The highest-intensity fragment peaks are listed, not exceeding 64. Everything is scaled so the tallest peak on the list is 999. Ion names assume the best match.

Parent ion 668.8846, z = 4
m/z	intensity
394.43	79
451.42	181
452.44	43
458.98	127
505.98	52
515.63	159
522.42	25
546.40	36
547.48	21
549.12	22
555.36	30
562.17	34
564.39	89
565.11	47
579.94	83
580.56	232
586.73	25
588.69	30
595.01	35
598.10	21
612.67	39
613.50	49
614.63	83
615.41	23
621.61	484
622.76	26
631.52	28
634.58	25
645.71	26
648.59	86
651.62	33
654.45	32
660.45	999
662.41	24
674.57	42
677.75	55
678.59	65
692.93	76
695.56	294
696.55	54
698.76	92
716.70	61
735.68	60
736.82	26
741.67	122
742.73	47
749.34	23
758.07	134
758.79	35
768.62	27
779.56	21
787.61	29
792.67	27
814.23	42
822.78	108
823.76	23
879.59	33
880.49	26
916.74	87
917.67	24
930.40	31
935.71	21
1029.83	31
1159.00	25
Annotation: y1 (451.42), y2 (580.56), y3 (695.56), y4²⁺ (564.39), y5²⁺ (621.61), y7²⁺ (758.07), y8²⁺ (822.78), b2 (546.40), b3 (674.57), b4 (787.61), b5 (916.74), b5²⁺ (458.98), b6 (1029.83), b6²⁺ (515.63), b7²⁺ (579.94), y1 iso1 (452.44), y3 iso1 (696.55), b5 iso1 (917.67)
Best candidate: [TMTpro]-QIQLELEC[Carbamidomethyl]INK[TMTpro]DEK[TMTpro]
ID confidence: firm
Mods: a TMTpro tag on the N-terminus, carbamidomethylation on C8, a TMTpro tag on K11 and a TMTpro tag on K14 | Calculated mass: 2671.5036 Da | Error: +2.1 ppm | Bonds covered: 11 of 13 | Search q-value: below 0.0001 | Precursor neutral mass: 2671.509 Da | Stretches of unproven order: Q1-I2, C8-I9

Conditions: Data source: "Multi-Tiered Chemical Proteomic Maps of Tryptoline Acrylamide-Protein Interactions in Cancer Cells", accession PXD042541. Derived from Homo sapiens. Recorded for this sample: strain: Ramos; material: cells. Cleaved with trypsin. Tandem mass spectra were obtained by CID. Expect fragment mass errors of up to 0.5 m/z.